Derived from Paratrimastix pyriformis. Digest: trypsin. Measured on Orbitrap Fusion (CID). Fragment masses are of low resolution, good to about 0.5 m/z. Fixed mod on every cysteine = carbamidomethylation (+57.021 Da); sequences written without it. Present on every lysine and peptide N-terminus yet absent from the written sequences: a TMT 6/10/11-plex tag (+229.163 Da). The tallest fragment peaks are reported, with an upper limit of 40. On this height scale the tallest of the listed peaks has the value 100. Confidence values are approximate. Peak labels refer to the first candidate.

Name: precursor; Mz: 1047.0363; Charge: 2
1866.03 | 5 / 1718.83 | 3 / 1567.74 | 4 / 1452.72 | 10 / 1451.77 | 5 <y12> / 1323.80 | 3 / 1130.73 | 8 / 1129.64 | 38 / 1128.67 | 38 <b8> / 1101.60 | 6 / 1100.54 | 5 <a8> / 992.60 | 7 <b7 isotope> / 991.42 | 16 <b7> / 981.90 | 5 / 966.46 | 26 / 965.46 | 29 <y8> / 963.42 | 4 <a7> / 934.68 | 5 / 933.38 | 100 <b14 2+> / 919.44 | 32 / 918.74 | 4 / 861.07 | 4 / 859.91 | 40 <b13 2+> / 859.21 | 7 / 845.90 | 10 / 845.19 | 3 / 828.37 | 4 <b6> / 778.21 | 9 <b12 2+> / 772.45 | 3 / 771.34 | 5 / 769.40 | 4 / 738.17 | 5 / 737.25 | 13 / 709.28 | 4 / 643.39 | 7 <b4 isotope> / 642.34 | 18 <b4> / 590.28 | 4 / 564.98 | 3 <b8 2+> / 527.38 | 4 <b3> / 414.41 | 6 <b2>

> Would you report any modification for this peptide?
None to report.

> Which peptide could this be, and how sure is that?
ALIDEGYHPPTMYFPL, confident, 99%